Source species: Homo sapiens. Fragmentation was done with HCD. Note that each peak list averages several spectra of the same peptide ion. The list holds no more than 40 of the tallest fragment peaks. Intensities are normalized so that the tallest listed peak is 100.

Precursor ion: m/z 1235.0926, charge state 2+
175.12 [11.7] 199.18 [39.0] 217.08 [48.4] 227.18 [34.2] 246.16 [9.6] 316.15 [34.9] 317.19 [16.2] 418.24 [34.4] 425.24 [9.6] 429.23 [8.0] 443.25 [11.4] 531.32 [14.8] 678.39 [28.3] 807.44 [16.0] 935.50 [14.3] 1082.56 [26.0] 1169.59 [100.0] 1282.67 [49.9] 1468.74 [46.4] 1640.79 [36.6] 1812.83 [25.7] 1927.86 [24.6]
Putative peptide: LISEVDGDGDGEISFQEFLTAAR
How sure: 0.99
PTMs: none
Chemical formula: C107H165N27O40
Intensity explained: 100%
Bond coverage: 17 of 22
Peak assignments: 175.12 y1 | 246.16 y2 | 317.19 y3 | 418.24 y4 | 531.32 y5 | 678.39 y6 | 807.44 y7 | 935.50 y8 | 1082.56 y9 | 1169.59 y10 | 1282.67 y11 | 1468.74 y13 | 1640.79 y15 | 1812.83 y17 | 1927.86 y18 | 227.18 b2 | 443.25 b4 | 425.24 b4-18 | 199.18 a2 | 217.08 SE internal | 316.15 SEV internal | 429.23 ISEV internal